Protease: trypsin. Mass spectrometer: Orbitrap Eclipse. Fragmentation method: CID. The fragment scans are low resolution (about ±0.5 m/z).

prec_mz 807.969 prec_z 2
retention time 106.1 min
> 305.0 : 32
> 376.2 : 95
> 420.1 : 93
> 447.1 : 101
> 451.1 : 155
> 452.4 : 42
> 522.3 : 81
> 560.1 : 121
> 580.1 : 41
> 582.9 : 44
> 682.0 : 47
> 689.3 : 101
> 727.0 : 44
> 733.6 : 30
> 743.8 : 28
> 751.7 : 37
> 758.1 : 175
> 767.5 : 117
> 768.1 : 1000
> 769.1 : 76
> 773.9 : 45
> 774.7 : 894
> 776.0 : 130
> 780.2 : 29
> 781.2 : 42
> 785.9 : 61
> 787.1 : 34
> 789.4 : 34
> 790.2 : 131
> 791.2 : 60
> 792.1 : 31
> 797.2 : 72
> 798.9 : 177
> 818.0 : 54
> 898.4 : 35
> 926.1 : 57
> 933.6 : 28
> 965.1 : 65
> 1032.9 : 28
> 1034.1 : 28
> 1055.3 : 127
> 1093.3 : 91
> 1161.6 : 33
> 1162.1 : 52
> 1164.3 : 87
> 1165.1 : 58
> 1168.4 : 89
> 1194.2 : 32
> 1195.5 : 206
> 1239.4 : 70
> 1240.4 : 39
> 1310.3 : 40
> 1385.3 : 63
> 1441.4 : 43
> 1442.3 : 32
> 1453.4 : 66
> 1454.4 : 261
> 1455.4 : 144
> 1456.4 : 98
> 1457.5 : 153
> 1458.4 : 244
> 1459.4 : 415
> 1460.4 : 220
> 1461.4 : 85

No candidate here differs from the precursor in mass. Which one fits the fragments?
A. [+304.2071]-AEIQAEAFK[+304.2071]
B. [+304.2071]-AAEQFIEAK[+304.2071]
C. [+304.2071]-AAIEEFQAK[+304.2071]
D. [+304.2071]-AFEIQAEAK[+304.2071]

Option C, [+304.2071]-AAIEEFQAK[+304.2071]. b and y ions matched in the spectrum: 5 for A, 8 for B, 15 for C and 6 for D.

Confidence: very high, 99%
Peak identities:
  798.9 precursor-H2O++
  451.1 y1
  1055.3 y6
  560.1 b3
  689.3 b4
  447.1 b2
  376.2 b1
  1093.3 b7
  1168.4 y7
  1164.3 b8
  522.3 y2
  797.2 y4
  1239.4 y8
  1165.1 b8 isotope
  1240.4 y8 isotope
  780.2 y4-NH3